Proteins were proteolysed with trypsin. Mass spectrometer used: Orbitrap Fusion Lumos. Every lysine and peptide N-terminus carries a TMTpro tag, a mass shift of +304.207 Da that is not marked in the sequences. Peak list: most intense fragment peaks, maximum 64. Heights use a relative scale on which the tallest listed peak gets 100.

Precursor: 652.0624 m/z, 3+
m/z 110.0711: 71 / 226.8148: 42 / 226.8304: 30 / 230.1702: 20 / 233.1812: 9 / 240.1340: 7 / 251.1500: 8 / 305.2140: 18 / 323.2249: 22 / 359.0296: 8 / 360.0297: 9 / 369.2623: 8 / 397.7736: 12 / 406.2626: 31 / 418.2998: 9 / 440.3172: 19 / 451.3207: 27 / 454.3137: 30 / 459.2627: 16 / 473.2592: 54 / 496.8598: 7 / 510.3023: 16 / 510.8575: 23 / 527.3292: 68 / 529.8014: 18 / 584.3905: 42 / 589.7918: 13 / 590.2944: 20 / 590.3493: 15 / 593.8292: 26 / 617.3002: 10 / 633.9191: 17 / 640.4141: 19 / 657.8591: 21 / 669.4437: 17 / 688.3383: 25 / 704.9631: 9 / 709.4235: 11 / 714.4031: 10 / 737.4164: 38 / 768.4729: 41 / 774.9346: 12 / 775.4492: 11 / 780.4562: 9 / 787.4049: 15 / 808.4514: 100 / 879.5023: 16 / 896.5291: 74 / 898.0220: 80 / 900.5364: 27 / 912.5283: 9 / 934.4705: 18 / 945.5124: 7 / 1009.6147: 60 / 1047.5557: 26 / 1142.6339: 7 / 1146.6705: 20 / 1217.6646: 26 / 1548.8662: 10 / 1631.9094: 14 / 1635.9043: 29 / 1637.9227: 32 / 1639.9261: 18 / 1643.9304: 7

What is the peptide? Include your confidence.
KGILFVAAAGNER (very high, 99%)

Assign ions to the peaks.
y6 at 617.3002; y7 at 688.3383; y8 at 787.4049; y9 at 934.4705; y10 at 1047.5557; y12 at 1217.6646; b1++ at 369.2623; b2++ at 397.7736; b3++ at 454.3137; b4++ at 510.8575; b5++ at 584.3905; b6++ at 633.9191; b7++ at 669.4437; b8++ at 704.9631; y11-H2O at 1142.6339; whole tag at 305.2140
Another precursor seems to contribute: TPSFAHLQQIPAAIR (3+, m/z 652.04): y5 at 527.3292; b3 at 590.3493; y6 at 640.4141; b4 at 737.4164; y7 at 768.4729; b5 at 808.4514; y8 at 896.5291; b6 at 945.5124; y9 at 1009.6147; y10 at 1146.6705; y14 at 1548.8662